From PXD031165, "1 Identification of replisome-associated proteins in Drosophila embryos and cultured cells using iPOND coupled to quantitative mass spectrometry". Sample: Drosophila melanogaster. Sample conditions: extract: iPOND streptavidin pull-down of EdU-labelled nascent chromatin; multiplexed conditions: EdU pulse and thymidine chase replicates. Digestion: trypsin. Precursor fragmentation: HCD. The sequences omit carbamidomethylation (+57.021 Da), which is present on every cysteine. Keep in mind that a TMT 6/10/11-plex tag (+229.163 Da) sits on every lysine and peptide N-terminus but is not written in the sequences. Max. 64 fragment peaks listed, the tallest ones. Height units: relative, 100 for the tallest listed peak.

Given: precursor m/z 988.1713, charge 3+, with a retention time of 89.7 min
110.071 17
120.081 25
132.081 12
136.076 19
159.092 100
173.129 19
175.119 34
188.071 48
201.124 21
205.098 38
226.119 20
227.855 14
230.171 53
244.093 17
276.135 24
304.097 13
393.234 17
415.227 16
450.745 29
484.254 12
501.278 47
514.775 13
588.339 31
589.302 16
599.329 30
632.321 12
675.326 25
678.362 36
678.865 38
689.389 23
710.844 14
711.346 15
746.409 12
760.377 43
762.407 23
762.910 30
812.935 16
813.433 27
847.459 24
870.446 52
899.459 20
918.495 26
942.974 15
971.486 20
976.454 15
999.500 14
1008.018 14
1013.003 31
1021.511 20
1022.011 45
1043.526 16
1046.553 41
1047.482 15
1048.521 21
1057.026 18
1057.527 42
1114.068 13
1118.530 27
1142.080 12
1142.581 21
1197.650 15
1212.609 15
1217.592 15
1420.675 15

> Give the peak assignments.
tag ion = 230.17, y4 = 501.28, y7 = 760.38, b8 = 1046.55, y1 = 175.12, b3 = 588.34, y15-H2O(2+) = 762.91, y11 = 1118.53, b7 = 918.50, b6 = 847.46, b4 = 689.39, internal DGA = 244.09, y9 = 976.45, y12 = 1217.59, y10 = 1047.48, b12 = 1420.68, internal MDG = 304.10, b5 = 746.41, y4-NH3 = 484.25, y5 = 632.32

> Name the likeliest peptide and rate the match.
- NMITGTAQMDGAILVVAATDGAMPQTR 0.99

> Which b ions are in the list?
b3, b4, b5, b6, b7, b8 and b12.